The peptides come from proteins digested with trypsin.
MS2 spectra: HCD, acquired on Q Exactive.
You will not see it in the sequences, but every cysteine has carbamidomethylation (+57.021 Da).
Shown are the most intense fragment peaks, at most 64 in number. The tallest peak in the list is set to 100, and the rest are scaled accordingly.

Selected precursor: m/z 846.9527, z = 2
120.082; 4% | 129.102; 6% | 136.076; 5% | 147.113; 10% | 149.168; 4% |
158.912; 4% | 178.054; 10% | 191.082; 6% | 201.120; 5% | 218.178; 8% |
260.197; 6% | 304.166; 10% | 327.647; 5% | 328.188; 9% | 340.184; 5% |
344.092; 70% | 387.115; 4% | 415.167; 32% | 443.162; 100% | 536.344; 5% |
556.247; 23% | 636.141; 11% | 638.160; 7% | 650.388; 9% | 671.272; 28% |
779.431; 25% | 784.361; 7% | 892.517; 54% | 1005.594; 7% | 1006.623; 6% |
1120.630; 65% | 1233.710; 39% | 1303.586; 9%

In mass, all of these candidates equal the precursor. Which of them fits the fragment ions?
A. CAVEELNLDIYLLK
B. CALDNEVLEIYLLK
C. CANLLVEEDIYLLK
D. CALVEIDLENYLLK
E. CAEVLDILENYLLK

(E)

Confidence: confident
Fragment annotation: 147.113 (y1) | 260.197 (y2) | 536.344 (y4) | 650.388 (y5) | 779.431 (y6) | 892.517 (y7) | 1005.594 (y8) | 1120.630 (y9) | 1233.710 (y10) | 129.102 (y1-H2O) | 1303.586 (b11-NH3) | 328.188 (VLD internal) | 136.076 (imm. Y)